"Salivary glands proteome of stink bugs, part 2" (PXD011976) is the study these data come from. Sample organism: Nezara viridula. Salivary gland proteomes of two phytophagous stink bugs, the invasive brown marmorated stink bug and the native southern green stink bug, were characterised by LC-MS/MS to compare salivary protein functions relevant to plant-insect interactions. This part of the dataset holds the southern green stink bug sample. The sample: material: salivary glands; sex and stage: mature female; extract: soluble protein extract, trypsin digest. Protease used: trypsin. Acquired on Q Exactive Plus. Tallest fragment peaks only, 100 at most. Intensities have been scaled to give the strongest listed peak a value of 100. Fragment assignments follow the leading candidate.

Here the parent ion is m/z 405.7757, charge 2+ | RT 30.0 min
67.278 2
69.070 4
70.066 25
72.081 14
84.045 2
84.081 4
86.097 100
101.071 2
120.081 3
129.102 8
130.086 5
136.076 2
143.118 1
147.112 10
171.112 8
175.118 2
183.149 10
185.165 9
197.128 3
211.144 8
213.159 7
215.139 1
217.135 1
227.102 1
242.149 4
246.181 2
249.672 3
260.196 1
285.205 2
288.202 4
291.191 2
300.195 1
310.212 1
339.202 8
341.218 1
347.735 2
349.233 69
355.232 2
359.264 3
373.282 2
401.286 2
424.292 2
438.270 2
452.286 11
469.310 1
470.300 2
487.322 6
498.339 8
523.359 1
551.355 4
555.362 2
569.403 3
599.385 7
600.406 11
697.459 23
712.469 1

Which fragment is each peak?
147.11 (y1), 246.18 (y2), 359.26 (y3), 487.32 (y4), 600.41 (y5), 697.46 (y6), 349.23 (y6++), 211.14 (b2), 452.29 (b4), 129.10 (y1-H2O), 130.09 (y1-NH3), 469.31 (y4-H2O), 470.30 (y4-NH3), 183.15 (a2), 424.29 (a4), 185.17 (int LV-CO), 213.16 (int LV), 341.22 (int QLV), 355.23 (int LQL), 70.07 (P immonium), 72.08 (V immonium), 84.05 (Q-NH3 immonium), 84.08 (K-NH3 immonium), 86.10 (L/I immonium), 101.07 (Q immonium)

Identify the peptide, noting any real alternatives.
IPLQLVK - 90%
Another precursor seems to contribute: LGAPVLLK/2 at m/z 405.78, with 171.11 (b2), 242.15 (b3), 260.20 (y2), 339.20 (b4), 373.28 (y3), 438.27 (b5), 551.36 (b6), 569.40 (y5)